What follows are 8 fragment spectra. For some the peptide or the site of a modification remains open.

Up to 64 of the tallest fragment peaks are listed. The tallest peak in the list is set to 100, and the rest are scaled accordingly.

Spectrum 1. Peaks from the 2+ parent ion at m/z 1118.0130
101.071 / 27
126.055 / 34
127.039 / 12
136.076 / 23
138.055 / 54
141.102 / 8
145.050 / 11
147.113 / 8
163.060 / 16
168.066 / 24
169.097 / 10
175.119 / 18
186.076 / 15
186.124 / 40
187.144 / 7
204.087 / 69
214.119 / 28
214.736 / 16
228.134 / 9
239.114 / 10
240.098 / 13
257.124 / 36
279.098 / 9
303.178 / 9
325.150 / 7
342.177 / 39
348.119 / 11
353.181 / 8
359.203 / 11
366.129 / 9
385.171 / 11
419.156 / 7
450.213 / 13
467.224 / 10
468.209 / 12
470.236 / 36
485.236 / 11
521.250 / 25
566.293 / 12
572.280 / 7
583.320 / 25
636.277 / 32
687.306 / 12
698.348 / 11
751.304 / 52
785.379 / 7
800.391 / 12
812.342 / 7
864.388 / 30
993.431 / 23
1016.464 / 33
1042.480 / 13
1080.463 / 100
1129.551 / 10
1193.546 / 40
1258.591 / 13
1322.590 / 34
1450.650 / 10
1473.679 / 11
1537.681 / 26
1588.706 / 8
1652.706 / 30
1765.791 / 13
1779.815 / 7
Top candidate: NVQQLDSQEISEIDDAM(+15.99)QR
Posterior probability: 0.99
Formula: C89H147N27O38S
Error: -0.3 ppm
Bond coverage: 17 of 18
Peak labels: 101.07 is imm(Q); 175.12 is y1; 186.12 is a2; 214.12 is b2; 228.13 is internal VQ; 257.12 is internal QQ; 303.18 is y2; 325.15 is b3-NH3; 342.18 is b3; 450.21 is y3; 470.24 is b4; 485.24 is internal QQLD; 521.25 is y4; 566.29 is b5-NH3; 572.28 is y5-CH4SO; 583.32 is b5; 636.28 is y5; 687.31 is y6-CH4SO; 698.35 is b6; 751.30 is y6; 785.38 is b7; 800.39 is y7-CH4SO; 864.39 is y7; 993.43 is y8; 1016.46 is y9-CH4SO; 1042.48 is b9; 1080.46 is y9; 1129.55 is y10-CH4SO; 1193.55 is y10; 1258.59 is y11-CH4SO; 1322.59 is y11; 1450.65 is y12; 1473.68 is y13-CH4SO; 1537.68 is y13; 1588.71 is y14-CH4SO; 1652.71 is y14; 1765.79 is y15

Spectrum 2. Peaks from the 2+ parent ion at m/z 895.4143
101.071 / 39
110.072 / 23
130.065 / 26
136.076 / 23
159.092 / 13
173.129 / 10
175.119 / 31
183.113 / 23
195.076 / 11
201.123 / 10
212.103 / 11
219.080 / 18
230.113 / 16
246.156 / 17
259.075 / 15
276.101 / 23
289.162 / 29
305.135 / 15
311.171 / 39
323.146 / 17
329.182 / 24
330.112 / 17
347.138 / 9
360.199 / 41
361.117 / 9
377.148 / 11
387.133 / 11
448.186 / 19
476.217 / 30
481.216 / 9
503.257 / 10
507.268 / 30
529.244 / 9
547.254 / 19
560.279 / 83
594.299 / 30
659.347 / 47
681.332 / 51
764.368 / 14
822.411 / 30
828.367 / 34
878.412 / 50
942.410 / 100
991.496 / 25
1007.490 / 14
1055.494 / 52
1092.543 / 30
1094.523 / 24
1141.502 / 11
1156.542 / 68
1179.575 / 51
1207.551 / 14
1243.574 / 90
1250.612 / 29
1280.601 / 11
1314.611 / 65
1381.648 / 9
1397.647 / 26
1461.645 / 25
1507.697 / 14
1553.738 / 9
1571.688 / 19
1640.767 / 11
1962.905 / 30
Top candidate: VTQM(+15.99)ASTLNM(+15.99)SSFANR
Posterior probability: 0.99
Formula: C72H120N22O27S2
Error: +0.3 ppm
Bond coverage: 14 of 15
Peak labels: 101.07 is imm(Q); 173.13 is a2; 175.12 is y1; 183.11 is b2-H2O; 201.12 is b2; 212.10 is internal TQ-H2O; 219.08 is internal M(+15.99)A; 230.11 is internal TQ; 276.10 is internal QM(+15.99); 289.16 is y2; 311.17 is b3-H2O; 329.18 is b3; 347.14 is internal QM(+15.99)A; 360.20 is y3; 377.15 is internal TQM(+15.99); 448.19 is internal TQM(+15.99)A; 476.22 is b4; 507.27 is y4; 529.24 is b5-H2O; 547.25 is b5; 594.30 is y5; 681.33 is y6; 764.37 is y7-CH4SO; 828.37 is y7; 878.41 is y8-CH4SO; 942.41 is y8; 991.50 is y9-CH4SO; 1055.49 is y9; 1092.54 is y10-CH4SO; 1156.54 is y10; 1179.58 is y11-CH4SO; 1243.57 is y11; 1250.61 is y12-CH4SO; 1314.61 is y12; 1397.65 is y13-CH4SO; 1461.65 is y13; 1571.69 is y14-H2O

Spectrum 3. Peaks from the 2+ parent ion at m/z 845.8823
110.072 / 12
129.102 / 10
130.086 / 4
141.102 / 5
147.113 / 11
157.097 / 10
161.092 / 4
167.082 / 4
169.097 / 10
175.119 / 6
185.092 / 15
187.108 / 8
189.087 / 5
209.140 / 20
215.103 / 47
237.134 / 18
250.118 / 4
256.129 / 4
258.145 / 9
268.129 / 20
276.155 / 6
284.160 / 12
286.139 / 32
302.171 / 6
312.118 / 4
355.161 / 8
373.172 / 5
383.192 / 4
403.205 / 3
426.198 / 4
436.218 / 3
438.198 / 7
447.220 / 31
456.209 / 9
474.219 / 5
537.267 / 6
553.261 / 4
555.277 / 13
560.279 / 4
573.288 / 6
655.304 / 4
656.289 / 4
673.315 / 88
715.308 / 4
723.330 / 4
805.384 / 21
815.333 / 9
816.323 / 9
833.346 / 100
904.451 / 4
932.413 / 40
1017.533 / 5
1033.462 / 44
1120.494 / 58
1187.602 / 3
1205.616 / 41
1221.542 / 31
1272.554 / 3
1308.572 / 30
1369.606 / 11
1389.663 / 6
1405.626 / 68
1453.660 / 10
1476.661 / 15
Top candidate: VDAPSTSTVC(+57.02)PEGNEK
Posterior probability: 0.99
Formula: C68H111N19O29S
Error: -0.9 ppm
Bond coverage: 12 of 15
Peak labels: 129.10 is y1-H2O; 130.09 is y1-NH3; 141.10 is internal AP-CO; 147.11 is y1; 157.10 is internal PS-CO; 161.09 is internal ST-CO; 167.08 is internal PS-H2O; 169.10 is internal AP; 185.09 is internal PS; 187.11 is a2; 189.09 is internal ST; 215.10 is b2; 256.13 is internal APS; 258.15 is a3; 268.13 is b3-H2O; 276.16 is y2; 286.14 is b3; 373.17 is y3-NH3; 383.19 is b4; 447.22 is y4; 474.22 is internal PSTST; 553.26 is b6-H2O; 573.29 is internal PSTSTV; 655.30 is y6-H2O; 656.29 is y6-NH3; 673.32 is y6; 815.33 is y7-H2O; 816.32 is y7-NH3; 833.35 is y7; 932.41 is y8; 1033.46 is y9; 1120.49 is y10; 1221.54 is y11; 1308.57 is y12; 1405.63 is y13; 1476.66 is y14

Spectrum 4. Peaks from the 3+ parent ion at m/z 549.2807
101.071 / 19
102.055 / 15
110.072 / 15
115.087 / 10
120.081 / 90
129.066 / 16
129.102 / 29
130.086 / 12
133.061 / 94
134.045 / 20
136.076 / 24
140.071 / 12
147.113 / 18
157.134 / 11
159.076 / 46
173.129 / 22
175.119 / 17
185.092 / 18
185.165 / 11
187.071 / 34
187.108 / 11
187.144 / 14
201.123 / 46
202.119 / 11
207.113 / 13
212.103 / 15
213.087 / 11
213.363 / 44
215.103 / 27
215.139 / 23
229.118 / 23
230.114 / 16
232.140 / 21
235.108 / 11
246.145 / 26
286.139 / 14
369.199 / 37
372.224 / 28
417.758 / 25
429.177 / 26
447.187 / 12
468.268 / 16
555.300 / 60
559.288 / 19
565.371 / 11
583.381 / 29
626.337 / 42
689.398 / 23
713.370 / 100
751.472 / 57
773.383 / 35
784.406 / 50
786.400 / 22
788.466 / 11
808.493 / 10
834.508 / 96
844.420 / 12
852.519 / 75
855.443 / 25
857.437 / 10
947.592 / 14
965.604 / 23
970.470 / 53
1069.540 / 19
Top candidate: QTFSIVDAASASVHGR
Posterior probability: 0.99
Formula: C70H112N22O24
Error: -1.0 ppm
Bond coverage: 12 of 15
Peak labels: 101.07 is a1; 110.07 is imm(H); 120.08 is imm(F); 175.12 is y1; 202.12 is a2; 212.10 is b2-H2O; 213.09 is b2-NH3; 230.11 is b2; 232.14 is y2; 286.14 is internal VDA; 369.20 is y3; 447.19 is b4-NH3; 468.27 is y4; 555.30 is y5; 559.29 is b5-H2O; 626.34 is y6; 713.37 is y7; 773.38 is b7-H2O; 784.41 is y8; 844.42 is b8-H2O; 855.44 is y9; 970.47 is y10; 1069.54 is y11

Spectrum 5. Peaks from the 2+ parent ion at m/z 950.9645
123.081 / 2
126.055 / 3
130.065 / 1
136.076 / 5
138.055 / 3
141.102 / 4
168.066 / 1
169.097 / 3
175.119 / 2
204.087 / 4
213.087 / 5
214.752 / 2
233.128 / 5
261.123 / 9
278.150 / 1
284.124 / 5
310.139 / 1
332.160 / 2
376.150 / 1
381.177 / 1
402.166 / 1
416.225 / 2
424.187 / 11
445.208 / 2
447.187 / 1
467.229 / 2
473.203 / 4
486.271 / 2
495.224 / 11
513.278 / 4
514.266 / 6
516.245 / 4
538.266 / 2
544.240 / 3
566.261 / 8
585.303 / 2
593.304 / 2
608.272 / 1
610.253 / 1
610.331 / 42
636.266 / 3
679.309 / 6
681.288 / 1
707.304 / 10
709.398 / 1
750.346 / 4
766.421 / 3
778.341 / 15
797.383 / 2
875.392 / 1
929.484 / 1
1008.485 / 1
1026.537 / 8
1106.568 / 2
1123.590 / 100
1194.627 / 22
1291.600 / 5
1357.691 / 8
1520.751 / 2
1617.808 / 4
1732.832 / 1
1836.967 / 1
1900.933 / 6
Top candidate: APDPYYAPPYGVPPPGSR
Posterior probability: 0.99
Formula: C90H125N21O25
Error: -0.6 ppm
Bond coverage: 14 of 17
Peak labels: 136.08 is imm(Y); 141.10 is a2; 169.10 is b2; 175.12 is y1; 213.09 is internal PD; 233.13 is internal PY-CO; 261.12 is internal PY; 284.12 is b3; 310.14 is internal PDP; 332.16 is internal YAP; 376.15 is internal DPY; 381.18 is b4; 416.23 is y4; 424.19 is internal PYY; 473.20 is internal PDPY; 495.22 is internal PYYA; 513.28 is y5; 514.27 is internal PPYGV; 516.25 is a5; 544.24 is b5; 593.30 is y6-NH3; 610.33 is y6; 636.27 is internal PDPYY; 679.31 is a6; 707.30 is b6; 709.40 is y7; 750.35 is a7; 766.42 is y8; 778.34 is b7; 875.39 is b8; 929.48 is y9; 1026.54 is y10; 1106.57 is y11-NH3; 1123.59 is y11; 1194.63 is y12; 1291.60 is b12; 1357.69 is y13; 1520.75 is y14; 1617.81 is y15; 1732.83 is y16; 1900.93 is precursor

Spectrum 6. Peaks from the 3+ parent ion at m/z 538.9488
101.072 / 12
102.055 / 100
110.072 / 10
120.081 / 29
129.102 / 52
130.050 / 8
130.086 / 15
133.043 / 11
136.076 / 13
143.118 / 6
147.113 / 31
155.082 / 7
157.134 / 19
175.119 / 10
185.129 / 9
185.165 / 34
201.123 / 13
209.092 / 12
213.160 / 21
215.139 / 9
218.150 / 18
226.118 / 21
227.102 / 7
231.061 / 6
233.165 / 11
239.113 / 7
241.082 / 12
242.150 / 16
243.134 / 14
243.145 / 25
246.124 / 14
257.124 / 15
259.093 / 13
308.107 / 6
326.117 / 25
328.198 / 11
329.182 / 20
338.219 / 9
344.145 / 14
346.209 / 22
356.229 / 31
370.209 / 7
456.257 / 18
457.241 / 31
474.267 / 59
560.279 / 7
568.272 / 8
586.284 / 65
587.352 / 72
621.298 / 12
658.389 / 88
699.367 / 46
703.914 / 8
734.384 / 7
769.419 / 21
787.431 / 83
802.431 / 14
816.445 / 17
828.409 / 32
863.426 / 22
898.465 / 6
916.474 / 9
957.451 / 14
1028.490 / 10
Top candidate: unidentified

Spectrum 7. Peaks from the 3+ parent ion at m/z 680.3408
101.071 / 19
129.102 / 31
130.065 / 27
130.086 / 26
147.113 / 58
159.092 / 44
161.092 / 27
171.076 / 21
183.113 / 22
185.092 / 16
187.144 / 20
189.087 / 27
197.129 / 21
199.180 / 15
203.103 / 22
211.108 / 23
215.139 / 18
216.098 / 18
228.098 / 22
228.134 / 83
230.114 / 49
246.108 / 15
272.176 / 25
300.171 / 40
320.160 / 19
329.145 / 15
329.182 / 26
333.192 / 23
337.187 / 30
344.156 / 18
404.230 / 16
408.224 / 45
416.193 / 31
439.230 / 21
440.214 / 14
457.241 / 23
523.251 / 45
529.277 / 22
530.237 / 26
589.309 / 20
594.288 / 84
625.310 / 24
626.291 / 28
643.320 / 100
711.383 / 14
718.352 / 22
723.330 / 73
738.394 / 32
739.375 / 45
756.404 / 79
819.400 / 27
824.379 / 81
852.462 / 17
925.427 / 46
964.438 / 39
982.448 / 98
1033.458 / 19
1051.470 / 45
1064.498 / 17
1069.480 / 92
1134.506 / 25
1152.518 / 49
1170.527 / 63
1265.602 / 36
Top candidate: unassigned

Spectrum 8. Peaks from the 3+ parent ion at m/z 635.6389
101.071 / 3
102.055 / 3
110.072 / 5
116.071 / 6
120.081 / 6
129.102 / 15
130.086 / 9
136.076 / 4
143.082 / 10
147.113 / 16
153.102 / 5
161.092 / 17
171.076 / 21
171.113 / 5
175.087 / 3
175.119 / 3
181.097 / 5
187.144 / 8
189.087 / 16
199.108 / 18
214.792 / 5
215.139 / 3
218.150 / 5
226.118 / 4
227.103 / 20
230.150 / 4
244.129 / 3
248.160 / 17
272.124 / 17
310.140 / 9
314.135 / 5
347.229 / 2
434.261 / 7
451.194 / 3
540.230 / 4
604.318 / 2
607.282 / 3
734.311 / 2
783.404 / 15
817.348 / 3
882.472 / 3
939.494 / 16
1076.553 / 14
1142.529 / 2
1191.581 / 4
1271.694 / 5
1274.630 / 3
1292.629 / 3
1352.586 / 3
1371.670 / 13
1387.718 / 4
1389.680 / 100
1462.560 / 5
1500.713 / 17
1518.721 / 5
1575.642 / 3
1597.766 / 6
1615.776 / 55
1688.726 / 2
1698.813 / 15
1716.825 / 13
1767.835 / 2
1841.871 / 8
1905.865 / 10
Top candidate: unidentified

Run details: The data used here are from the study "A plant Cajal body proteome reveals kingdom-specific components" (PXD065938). This sample is of Nicotiana benthamiana origin. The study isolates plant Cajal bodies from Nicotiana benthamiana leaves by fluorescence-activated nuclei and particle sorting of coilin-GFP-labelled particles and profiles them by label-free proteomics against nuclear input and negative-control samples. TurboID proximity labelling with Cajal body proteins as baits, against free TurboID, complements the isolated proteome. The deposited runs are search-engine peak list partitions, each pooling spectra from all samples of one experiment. The protease used was trypsin. Processing: isotope clusters collapsed and converted to charge 1; other peaks left as measured.